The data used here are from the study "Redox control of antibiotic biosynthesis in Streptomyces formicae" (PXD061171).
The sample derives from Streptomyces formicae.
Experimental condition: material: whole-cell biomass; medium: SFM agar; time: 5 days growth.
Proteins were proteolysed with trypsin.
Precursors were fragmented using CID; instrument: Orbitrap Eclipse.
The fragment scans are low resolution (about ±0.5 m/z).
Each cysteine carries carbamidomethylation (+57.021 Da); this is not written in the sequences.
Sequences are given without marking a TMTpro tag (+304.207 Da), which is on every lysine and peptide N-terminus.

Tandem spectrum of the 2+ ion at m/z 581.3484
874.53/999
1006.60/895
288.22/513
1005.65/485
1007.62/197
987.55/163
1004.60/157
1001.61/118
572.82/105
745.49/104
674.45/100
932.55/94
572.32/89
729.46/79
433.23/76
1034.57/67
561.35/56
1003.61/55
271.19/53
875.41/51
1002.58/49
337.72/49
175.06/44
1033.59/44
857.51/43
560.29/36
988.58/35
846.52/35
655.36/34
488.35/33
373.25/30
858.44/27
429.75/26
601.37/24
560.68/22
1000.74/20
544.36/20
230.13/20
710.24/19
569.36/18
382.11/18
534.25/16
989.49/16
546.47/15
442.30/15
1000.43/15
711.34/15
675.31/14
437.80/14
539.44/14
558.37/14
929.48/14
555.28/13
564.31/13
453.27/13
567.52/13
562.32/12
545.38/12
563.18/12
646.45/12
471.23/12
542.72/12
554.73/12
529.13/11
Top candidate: QQLAELR
Confidence: 0.99
Modified residues: only the fixed ones; Error: -1.3 ppm; Bonds covered: 6 of 6; Neutral mass: 1160.682 Da
Identified fragments:
874.53/999 (b5)
1006.60/895 (none)
288.22/513 (y2)
1005.65/485 (none)
1007.62/197 (none)
987.55/163 (b6)
1004.60/157 (none)
1001.61/118 (none)
572.82/105 (none)
745.49/104 (b4)
674.45/100 (b3)
932.55/94 (none)
572.32/89 (parent-18^2)
729.46/79 (y6)
433.23/76 (b1)
1034.57/67 (none)
561.35/56 (b2)
1003.61/55 (none)
271.19/53 (y2-17)
875.41/51 (b5 13C)
1002.58/49 (none)
337.72/49 (none)
175.06/44 (y1)
1033.59/44 (none)
857.51/43 (b5-17)
560.29/36 (none)
988.58/35 (b6 13C)
846.52/35 (a5)
655.36/34 (none)
488.35/33 (y4)
373.25/30 (none)
858.44/27 (b5-17 13C)
429.75/26 (none)
601.37/24 (y5)
560.68/22 (none)
1000.74/20 (none)
544.36/20 (b2-17)
230.13/20 (none)
710.24/19 (none)
569.36/18 (none)
382.11/18 (none)
534.25/16 (none)
989.49/16 (none)
546.47/15 (none)
442.30/15 (none)
1000.43/15 (none)
711.34/15 (none)
675.31/14 (b3 13C)
437.80/14 (none)
539.44/14 (none)
558.37/14 (none)
929.48/14 (none)
555.28/13 (none)
564.31/13 (none)
453.27/13 (none)
567.52/13 (none)
562.32/12 (b2 13C)
545.38/12 (none)
563.18/12 (none)
646.45/12 (none)
471.23/12 (none)
542.72/12 (none)
554.73/12 (none)
529.13/11 (none)